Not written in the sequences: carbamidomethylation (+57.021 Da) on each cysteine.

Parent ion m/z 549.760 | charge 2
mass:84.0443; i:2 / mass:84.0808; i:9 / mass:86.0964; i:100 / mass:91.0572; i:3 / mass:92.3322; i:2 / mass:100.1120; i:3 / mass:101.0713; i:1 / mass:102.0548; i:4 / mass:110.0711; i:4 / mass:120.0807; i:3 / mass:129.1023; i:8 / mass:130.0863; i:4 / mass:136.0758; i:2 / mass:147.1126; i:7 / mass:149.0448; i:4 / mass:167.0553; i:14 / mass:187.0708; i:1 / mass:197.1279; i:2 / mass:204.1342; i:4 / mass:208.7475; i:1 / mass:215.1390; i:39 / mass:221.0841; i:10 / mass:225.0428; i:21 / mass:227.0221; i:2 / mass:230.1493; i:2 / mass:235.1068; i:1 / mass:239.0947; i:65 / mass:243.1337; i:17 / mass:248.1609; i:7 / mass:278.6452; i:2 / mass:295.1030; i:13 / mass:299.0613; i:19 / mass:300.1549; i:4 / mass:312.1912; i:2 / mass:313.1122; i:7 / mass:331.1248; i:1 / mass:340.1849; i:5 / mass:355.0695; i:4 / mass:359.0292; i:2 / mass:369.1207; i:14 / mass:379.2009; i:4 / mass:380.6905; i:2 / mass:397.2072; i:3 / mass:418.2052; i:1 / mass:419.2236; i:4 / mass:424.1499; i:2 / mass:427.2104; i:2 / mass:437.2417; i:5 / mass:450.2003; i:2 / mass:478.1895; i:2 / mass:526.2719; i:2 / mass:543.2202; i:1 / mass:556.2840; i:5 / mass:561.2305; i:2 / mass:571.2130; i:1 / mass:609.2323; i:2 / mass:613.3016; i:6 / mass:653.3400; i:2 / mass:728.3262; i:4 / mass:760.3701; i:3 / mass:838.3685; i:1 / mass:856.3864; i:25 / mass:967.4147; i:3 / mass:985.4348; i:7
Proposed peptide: IEGADSFMTK
Estimated probability: 99%
Modifications: none; Formula: C47H75N11O17S; Calculated mass: 1097.5063 Da; Bond coverage: 9 of 9; Neutral mass: 1097.505 Da
Matched peaks: 84.0443 (imm E-H2O), 84.0808 (imm K-NH3), 86.0964 (imm L/I), 102.0548 (imm E), 120.0807 (imm F), 129.1023 (y1-H2O), 130.0863 (y1-NH3), 147.1126 (y1), 187.0708 (int EG), 215.1390 (a2), 230.1493 (y2-H2O), 235.1068 (int SF), 243.1337 (b2), 248.1609 (y2), 300.1549 (b3), 331.1248 (int GADS), 379.2009 (y3), 526.2719 (y4), 613.3016 (y5), 728.3262 (y6), 838.3685 (y8-H2O), 856.3864 (y8), 967.4147 (y9-H2O), 985.4348 (y9)

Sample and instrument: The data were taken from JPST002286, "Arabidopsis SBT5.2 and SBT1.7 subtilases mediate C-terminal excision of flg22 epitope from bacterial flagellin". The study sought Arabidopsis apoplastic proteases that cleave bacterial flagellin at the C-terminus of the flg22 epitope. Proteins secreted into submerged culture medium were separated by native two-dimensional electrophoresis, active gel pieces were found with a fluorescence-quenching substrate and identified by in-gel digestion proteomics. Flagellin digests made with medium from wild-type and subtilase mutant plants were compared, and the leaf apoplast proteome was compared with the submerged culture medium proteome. Apoplastic fluid or o-chlorophenol-extracted culture medium proteins (or gel pieces) reduced with TCEP, alkylated, Lys-C/trypsin digested, C18 desalted; flagellin digests extracted without trypsin. Nano-LC C18, Q Exactive DDA, HCD top10. Sample conditions: organism: Arabidopsis thaliana; strain: Columbia; material: native 2D gel piece of submerged culture medium; genotype: wild type; medium: B5 liquid medium with 1% sucrose; extract: in-gel Lys-C/trypsin digest. Digestion was done with trypsin. The fragmentation method was HCD, and the measurements were made on Q Exactive.